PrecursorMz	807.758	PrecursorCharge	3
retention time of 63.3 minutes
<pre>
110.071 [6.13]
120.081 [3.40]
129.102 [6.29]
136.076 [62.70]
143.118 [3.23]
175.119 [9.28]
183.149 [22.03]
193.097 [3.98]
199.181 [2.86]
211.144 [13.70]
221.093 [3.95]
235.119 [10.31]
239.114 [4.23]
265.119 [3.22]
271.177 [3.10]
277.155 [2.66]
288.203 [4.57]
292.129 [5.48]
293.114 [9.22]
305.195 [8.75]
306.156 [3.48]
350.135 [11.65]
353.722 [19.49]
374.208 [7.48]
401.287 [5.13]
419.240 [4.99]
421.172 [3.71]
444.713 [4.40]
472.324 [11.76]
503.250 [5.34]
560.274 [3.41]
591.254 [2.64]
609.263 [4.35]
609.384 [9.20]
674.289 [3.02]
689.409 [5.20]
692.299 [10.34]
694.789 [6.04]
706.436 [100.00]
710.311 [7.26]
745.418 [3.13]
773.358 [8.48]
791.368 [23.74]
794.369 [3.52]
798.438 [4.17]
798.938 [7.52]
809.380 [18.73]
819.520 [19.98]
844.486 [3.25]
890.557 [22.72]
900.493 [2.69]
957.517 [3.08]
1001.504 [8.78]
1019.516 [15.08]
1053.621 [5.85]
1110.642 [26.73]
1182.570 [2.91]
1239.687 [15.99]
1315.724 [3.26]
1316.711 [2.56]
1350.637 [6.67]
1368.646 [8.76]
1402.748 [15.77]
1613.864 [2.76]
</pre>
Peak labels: y_1 +R (175.119), y_2 +L (288.203), y_3 +I (401.287), y_4 +A (472.324), y_5 +H (609.384), y_5++ (305.195), y_6 +P (706.436), y_6++ (353.722), y_7 +L (819.520), y_8 +A (890.557), y_9 +Y (1053.621), y_10 +G (1110.642), y_11 +E (1239.687), y_12 +Y (1402.748), b_6 (609.263), b_7 +T (710.311), b_8 +V (809.380), b_10 +PI (1019.516), b_11 +Y (1182.570), b_13 +EG (1368.646), y_2-NH3 (271.177), y_6-NH3 (689.409), y_14-NH3++ (798.438), b_6-H2O (591.254), b_7-H2O (692.299), b_8-H2O (791.368), b_9-H2O++ (444.713), b_10-H2O (1001.504), b_13-H2O (1350.637), internal PI-CO (183.149), internal GY-CO (193.097), internal PI (211.144), internal GY (221.093), internal PH (235.119), internal TH (239.114), internal YE-CO (265.119), internal IY (277.155), internal GYA (292.129), internal YE (293.114), internal PHA (306.156), internal YEG (350.135), internal PIY (374.208), internal ALPH (419.240), internal EGYA (421.172), internal PIYE (503.250), internal PIYEG (560.274), imm. H (110.071), imm. Y (136.076), y_14-NH3++ isotope (798.938)
Putative peptide: (ac)-GDGVTHTVPIYEGYALPHAILR - 99%
Monoisotopic mass: 2420.2488 Da
Matched intensity: 91%
Residues the ladder does not order: G1-H6, P9-I10

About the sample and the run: This sample is of Homo sapiens origin. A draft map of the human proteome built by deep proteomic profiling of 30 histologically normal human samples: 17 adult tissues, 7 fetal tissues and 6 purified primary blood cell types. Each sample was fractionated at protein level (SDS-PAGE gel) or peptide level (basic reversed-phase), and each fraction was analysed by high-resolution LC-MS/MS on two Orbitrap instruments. Sample conditions: clinical group: histologically normal; time: adult; material: B cells; extract: SDS-PAGE gel protein fractionation; method: gel fractionation, LTQ Orbitrap Elite; fraction: 22. Fragmentation: HCD.